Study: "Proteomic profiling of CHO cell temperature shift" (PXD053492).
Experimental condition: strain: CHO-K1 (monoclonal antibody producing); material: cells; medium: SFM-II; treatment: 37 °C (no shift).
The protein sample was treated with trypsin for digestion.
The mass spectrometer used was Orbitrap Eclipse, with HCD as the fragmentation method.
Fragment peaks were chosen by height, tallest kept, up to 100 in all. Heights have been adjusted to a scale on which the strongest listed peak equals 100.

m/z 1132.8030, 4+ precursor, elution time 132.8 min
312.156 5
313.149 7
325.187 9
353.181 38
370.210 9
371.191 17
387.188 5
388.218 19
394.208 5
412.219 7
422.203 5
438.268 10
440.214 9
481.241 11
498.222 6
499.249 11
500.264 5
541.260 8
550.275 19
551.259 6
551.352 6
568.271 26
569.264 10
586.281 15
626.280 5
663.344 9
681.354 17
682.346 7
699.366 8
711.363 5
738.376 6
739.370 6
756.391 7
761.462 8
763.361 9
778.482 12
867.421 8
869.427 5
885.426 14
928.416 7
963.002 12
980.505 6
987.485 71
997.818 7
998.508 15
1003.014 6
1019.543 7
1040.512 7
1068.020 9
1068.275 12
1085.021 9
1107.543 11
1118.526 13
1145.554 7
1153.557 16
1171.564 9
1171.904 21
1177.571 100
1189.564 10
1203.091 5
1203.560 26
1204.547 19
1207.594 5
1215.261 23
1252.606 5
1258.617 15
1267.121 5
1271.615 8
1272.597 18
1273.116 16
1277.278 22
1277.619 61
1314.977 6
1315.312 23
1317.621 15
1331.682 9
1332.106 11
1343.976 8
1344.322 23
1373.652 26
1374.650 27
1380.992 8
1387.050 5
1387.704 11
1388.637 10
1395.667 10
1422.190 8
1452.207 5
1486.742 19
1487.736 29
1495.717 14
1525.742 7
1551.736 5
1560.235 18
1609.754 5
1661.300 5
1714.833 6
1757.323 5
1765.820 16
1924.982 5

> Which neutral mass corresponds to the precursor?
4527.183 Da, found by subtracting 1.00728 from the m/z and multiplying the difference by 4.

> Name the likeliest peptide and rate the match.
ELQQSLGELPNTVESLQEQVHSLLSQDHAQAMPPQDFLDR
How sure: almost certain, 99%
Not ruled out: none in contention

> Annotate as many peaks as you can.
313.149: internal-PNT
325.187: internal-LPN
353.181: b3-H2O
370.210: internal-LQQ
371.191: b3
387.188: internal-SLGE
412.219: internal-PNTV
481.241: b4-H2O
499.249: b4
541.260: internal-PNTVE
551.259: y9-NH3++
568.271: b5-H2O
569.264: b5-NH3
586.281: b5
681.354: b6-H2O
682.346: b6-NH3
699.366: b6
738.376: b7-H2O
739.370: b7-NH3
756.391: b7
763.361: y13++
867.421: b8-H2O
885.426: b8
928.416: y16++
980.505: b9-H2O
987.485: y8
998.508: b9
1040.512: y27+++
1085.021: y19++
1118.526: y9
1153.557: y20++
1171.564: y10-H2O
1177.571: y31+++
1189.564: y10
1203.091: y21++
1215.261: y32+++
1258.617: y22-NH3++
1267.121: y22++
1277.278: y34+++
1277.619: y34+++ isotope
1314.977: y35+++
1315.312: y35+++ isotope
1317.621: y11
1343.976: y36+++
1344.322: y36+++ isotope
1388.637: y12
1395.667: y24++
1452.207: y25++
1486.742: y26-H2O++
1495.717: y26++
1525.742: y13
1551.736: y27-NH3++
1560.235: y27++
1609.754: y28++
1661.300: b30-H2O++
1757.323: y31-NH3++
1765.820: y31++